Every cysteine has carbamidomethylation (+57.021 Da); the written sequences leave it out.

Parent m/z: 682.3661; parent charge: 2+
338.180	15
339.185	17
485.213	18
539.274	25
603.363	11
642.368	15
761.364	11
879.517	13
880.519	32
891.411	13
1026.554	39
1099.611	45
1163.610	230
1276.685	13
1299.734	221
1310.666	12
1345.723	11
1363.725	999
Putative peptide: SLHM(ox)YLEK(hib)LK
Conf.: 0.85
Monoisotopic mass: 1362.7217 Da
Share of listed intensity explained: 80%
Cleavages seen: 5 of 9
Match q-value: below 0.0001
Protein match: Enoyl-CoA delta isomerase 1, mitochondrial (Eci1, P42125)
Residues: 276-285
Measured neutral mass: 1362.718 Da
Peak identities: 603.36 y4, 879.52 y6, 1026.55 y7, 1163.61 y8, 1276.69 y9, 338.18 b3, 485.21 b4, 761.36 b6, 1099.61 y8-CH4SO, 1363.73 prec

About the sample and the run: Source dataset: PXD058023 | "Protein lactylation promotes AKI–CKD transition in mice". Sample organism: Mus musculus. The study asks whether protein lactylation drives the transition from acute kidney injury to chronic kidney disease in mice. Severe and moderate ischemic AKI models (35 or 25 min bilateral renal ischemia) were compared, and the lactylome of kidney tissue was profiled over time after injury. The sample: material: kidney. The sample was digested using trypsin. Acquisition instrument: timsTOF Pro. These are deconvoluted peaks, so an ion of higher charge, the precursor included, can appear at its 1+ m/z.